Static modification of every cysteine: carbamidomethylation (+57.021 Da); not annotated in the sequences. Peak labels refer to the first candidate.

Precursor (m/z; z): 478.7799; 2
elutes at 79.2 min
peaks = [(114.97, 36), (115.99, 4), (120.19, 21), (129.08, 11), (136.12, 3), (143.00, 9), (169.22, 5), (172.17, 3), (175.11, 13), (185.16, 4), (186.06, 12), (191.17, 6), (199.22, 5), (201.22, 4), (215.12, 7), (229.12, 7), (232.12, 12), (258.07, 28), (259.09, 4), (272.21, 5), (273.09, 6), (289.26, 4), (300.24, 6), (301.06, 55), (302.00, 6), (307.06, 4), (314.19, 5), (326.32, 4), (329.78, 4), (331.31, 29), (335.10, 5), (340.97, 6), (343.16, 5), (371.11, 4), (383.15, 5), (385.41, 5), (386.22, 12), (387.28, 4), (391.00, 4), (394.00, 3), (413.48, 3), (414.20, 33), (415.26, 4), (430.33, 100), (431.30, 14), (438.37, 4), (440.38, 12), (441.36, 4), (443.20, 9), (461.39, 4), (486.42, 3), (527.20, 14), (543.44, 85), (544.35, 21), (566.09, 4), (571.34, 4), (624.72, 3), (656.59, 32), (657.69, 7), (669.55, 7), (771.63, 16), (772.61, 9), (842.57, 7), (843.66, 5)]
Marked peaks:
m/z 175.11: y1 +R
m/z 232.12: y2 +G
m/z 331.31: y3 +V
m/z 430.33: y4 +V
m/z 543.44: y5 +L
m/z 656.59: y6 +L
m/z 771.63: y7 +D
m/z 842.57: y8 +A
m/z 114.97: b1 +(carb)-A
m/z 186.06: b2 +A
m/z 301.06: b3 +D
m/z 414.20: b4 +L
m/z 527.20: b5 +L
m/z 215.12: y2-NH3
m/z 314.19: y3-NH3
m/z 273.09: a3
m/z 386.22: y7 2+ or a4
m/z 415.26: b4 isotope
m/z 431.30: y4 isotope
m/z 544.35: y5 isotope
m/z 657.69: y6 isotope
m/z 772.61: y7 isotope
Leading candidate: (carb)-AADLLVVGR
Certainty: 90%
Elemental formula: C41H73N13O13
Calculated mass: 955.5451 Da
Matched intensity: 68%
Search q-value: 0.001
Measured neutral mass: 955.545 Da

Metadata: The sample was prepared from Methylorubrum extorquens PA1. Sample conditions: strain: PA1; material: bacterial cells. Protease for the digest: trypsin. Acquisition: HCD on Orbitrap Fusion. Fragments were measured at unit resolution, so match them within 0.5 m/z.